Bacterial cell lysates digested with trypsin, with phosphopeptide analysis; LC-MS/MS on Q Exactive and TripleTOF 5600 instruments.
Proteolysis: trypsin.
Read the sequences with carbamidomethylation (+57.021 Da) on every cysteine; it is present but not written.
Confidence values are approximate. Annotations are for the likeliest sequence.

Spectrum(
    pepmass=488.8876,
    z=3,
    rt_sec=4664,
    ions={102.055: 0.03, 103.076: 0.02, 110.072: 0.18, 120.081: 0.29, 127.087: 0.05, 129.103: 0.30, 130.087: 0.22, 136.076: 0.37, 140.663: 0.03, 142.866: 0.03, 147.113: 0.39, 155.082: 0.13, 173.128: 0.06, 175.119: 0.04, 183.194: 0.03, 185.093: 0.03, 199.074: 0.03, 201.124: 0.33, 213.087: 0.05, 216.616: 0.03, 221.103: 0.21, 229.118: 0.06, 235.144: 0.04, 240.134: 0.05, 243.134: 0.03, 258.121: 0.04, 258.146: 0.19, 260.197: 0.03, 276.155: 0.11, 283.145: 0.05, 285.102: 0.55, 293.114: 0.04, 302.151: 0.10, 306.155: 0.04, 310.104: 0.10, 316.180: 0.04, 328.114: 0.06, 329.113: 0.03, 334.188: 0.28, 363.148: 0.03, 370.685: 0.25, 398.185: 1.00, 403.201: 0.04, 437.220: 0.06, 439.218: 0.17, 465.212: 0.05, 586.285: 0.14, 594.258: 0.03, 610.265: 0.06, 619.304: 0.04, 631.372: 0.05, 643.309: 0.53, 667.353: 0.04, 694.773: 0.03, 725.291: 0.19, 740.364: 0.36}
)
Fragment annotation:
| m/z | ion |
|---|---|
| 102.055 | Imm-E |
| 110.072 | Imm-H |
| 120.081 | Imm-F |
| 127.087 | int PG-CO |
| 129.103 | y1-H2O |
| 130.087 | y1-NH3 |
| 136.076 | Imm-Y |
| 147.113 | y1 |
| 155.082 | int PG |
| 185.093 | int PD-CO |
| 213.087 | int PD |
| 221.103 | b2-CH4SO |
| 258.146 | y2-H2O |
| 276.155 | y2 |
| 285.102 | b2 |
| 293.114 | int YE |
| 302.151 | int PGF |
| 328.114 | int PDD |
| 334.188 | b3-CH4SO |
| 363.148 | b6^2 |
| 370.685 | y6^2 |
| 398.185 | b3 |
| 439.218 | y3 |
| 465.212 | int PGFY |
| 586.285 | y4 |
| 594.258 | int PGFYE |
| 610.265 | b5 |
| 643.309 | y5 |
| 725.291 | b6 |
| 740.364 | y6 |
Candidate: M(+15.99)HIPDDPGFYEK
Confidence: secure, 99%
Alternative assignments: none
Modified residues: oxidation on M1 | Chemical formula: C66H93N15O21S | Theoretical neutral mass: 1463.6391 Da | Explained intensity: 82%